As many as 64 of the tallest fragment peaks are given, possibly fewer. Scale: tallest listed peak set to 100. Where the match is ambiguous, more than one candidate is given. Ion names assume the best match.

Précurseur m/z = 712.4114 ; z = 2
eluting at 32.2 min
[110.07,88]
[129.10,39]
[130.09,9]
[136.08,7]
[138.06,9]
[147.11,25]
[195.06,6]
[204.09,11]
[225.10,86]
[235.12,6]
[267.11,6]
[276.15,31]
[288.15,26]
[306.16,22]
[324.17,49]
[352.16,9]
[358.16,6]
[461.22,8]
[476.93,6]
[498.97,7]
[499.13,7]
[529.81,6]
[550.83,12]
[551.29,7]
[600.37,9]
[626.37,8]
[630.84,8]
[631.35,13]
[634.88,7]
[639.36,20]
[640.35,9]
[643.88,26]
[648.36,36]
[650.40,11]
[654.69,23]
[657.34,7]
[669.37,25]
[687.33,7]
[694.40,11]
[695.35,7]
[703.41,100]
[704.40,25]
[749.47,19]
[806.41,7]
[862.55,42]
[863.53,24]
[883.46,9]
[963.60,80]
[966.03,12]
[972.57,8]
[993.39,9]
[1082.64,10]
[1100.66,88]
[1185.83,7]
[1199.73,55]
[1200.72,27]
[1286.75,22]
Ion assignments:
| m/z | ion |
|---|---|
| 147.11 | y1 |
| 650.40 | y5 |
| 749.47 | y6 |
| 862.55 | y7 |
| 963.60 | y8 |
| 1100.66 | y9 |
| 550.83 | y9^2+ |
| 1199.73 | y10 |
| 600.37 | y10^2+ |
| 1286.75 | y11 |
| 643.88 | y11^2+ |
| 225.10 | b2 |
| 324.17 | b3 |
| 461.22 | b4 |
| 639.36 | b11^2+ |
| 129.10 | y1-H2O |
| 130.09 | y1-NH3 |
| 1082.64 | y9-H2O |
| 634.88 | y11-H2O^2+ |
| 306.16 | b3-H2O |
| 657.34 | b6-H2O |
| 630.84 | b11-NH3^2+ |
| 703.41 | precursor-H2O^2+ |
| 110.07 | immonium H |
Rank 1: HSVHTLVFRSLK
P(correct): 99%
Competing matches: none
Mods: none | Calculated mass: 1422.8096 Da | Error: -0.9 ppm | Protein: Pleiotropic regulator 1 (PLRG1, O43660) | Location: 8-19 | Taxon: Homo sapiens | Order not shown by the fragments: F8-L11

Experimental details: In terms of species, the sample is from Homo sapiens. Conditions of this sample: strain: U2OS; treatment: untreated; time: 0 h; extract: His10-SUMO-2 conjugate purification (denaturing). Protease: trypsin. Which fragmentation method? HCD.